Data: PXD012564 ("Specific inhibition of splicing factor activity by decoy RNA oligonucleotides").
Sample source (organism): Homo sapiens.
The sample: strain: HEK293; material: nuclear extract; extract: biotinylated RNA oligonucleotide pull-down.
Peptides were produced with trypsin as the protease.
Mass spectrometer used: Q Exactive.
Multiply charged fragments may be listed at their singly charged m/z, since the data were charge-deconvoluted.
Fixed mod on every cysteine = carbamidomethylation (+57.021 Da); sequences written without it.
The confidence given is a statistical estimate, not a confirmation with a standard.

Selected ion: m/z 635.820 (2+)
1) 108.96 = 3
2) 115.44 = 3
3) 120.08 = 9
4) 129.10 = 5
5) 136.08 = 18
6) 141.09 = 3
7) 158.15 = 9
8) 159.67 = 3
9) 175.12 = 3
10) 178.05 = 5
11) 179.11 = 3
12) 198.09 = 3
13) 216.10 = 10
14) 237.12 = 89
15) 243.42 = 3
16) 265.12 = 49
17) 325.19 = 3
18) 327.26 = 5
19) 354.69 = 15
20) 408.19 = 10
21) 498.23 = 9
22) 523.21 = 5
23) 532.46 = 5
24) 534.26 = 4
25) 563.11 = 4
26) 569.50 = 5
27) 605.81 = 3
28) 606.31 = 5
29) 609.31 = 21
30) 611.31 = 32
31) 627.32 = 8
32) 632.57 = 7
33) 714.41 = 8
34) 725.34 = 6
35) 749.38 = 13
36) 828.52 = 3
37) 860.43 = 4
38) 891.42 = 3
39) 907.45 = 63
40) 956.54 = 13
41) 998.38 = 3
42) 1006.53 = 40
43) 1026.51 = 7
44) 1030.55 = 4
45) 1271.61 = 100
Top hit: TYVGTLLDCTK
Certainty: confident, 99%
Mods: only the fixed ones
Theoretical neutral mass: 1269.6275 Da
Cleavages seen: 5 of 10
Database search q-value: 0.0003
Measured neutral mass: 1269.625 Da
Stretches of unproven order: T1-Y2, G4-T5, C9-K11
Marked peaks: y1-H2O = 129.10, Imm-Y = 136.08, a2 = 237.12, b2 = 265.12, y3 = 408.19, y4 = 523.21, parent-NH3(2+) = 627.32, y6 = 749.38, y8 = 907.45, y9 = 1006.53